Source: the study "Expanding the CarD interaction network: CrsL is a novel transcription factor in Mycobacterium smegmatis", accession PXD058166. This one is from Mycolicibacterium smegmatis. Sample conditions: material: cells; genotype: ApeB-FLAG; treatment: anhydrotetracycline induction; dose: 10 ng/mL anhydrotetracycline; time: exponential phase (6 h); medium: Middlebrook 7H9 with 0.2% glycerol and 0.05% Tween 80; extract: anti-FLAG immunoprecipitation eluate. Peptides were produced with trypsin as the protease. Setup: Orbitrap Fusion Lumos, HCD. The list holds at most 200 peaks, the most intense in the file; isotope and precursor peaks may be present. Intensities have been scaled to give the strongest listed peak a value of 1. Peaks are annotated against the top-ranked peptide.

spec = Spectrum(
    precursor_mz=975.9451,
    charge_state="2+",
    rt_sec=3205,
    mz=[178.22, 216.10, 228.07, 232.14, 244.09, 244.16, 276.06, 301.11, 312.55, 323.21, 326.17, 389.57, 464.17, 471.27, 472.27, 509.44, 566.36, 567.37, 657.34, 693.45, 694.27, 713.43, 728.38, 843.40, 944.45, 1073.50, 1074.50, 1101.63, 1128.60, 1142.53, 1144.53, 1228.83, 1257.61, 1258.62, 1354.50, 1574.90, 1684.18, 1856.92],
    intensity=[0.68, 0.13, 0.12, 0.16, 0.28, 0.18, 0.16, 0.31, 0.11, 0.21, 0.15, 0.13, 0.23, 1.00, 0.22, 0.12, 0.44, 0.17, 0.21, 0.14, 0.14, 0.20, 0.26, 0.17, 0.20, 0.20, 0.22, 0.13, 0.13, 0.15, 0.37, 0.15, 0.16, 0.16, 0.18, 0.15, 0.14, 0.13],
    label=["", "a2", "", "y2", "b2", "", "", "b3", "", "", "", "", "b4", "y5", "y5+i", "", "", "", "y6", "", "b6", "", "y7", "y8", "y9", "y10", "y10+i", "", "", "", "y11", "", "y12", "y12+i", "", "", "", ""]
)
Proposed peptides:
1) (+57.02)-DAGYTELAETDAWPAAGR, fair
Precursor neutral mass: 1949.876 Da